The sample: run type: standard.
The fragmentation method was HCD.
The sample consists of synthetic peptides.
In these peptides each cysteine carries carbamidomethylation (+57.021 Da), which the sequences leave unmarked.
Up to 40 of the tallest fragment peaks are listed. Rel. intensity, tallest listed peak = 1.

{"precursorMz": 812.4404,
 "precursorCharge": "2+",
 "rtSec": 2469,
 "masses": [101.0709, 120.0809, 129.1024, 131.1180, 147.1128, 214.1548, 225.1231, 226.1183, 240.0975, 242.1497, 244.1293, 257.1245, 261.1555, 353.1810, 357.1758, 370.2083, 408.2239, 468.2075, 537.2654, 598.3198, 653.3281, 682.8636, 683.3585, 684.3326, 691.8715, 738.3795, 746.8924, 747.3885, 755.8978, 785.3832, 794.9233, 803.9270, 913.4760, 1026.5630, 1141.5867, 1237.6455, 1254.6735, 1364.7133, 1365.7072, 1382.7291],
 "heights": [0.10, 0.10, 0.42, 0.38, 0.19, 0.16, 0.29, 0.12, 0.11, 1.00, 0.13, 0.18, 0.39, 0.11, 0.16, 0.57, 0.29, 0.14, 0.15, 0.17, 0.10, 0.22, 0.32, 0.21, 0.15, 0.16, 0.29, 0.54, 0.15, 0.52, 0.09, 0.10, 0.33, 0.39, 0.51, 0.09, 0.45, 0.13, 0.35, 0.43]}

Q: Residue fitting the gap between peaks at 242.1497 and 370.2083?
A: The gap is 128.0586, which matches glutamine (Q), residue mass 128.0586.

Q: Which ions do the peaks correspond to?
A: 147.1128: y1 +K, 261.1555: y2 +N, 408.2239: y3 +F, 537.2654: y4 +E, 684.3326: y5 +F, 785.3832: y6 +T, 913.4760: y7 +K, 1026.5630: y8 +L, 1141.5867: y9 +D, 1254.6735: y10 +L, 1382.7291: y11 +Q, 691.8715: y11++, 755.8978: y12++ +Q, 242.1497: b2 +IQ, 370.2083: b3 +Q, 598.3198: b5 +LD, 129.1024: y1-H2O, 244.1293: y2-NH3, 1237.6455: y10-NH3, 1364.7133: y11-H2O, 1365.7072: y11-NH3, 682.8636: y11-H2O++, 683.3585: y11-NH3++, 746.8924: y12-H2O++, 747.3885: y12-NH3++, 225.1231: b2-NH3, 353.1810: b3-NH3, 214.1548: a2, 803.9270: prec-NH3++, 257.1245: internal-QQ, 357.1758: internal-QLD, 101.0709: imm(Q), 120.0809: imm(F)

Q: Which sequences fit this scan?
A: IQQLDLKTFEFNK, probability 99%

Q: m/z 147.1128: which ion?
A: Identity of m/z 147.1128: y1 - the last residue (K), charge 1+.

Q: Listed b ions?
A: b2, b3 and b5.

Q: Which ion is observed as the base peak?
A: m/z 242.1497 is b2: the first 2 residues (IQ), charge 1+.